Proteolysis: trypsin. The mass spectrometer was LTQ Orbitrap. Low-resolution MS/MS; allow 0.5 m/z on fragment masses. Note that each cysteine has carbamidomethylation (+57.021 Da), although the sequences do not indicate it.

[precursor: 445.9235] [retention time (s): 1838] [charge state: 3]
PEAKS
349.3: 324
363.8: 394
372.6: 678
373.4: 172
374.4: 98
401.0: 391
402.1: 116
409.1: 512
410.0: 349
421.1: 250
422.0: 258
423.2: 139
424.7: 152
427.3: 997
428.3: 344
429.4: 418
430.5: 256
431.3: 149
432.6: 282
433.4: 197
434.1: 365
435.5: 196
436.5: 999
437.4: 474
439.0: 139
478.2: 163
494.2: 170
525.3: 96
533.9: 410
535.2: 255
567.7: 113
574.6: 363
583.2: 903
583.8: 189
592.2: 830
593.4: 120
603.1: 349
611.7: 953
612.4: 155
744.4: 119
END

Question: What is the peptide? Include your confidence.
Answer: LGVR[Label:13C(6)]PSQGGEAPR[Label:13C(6)]
Confidence in the match: 99%
Other candidates: none

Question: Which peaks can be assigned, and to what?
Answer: y3 349.3; b7^2 372.6; y4 478.2; b10^2 494.2; y10^2 533.9; y5 535.2; y11^2 583.2; y6 592.2; y6 M+1 593.4; y12^2 611.7; b7 744.4

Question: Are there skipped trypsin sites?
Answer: No missed cleavages.

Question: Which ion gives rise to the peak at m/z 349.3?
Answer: The ion y3 gives the peak at m/z 349.3; it corresponds to the last 3 residues (APR), charge 1+.

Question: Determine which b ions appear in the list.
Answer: b7 and b10.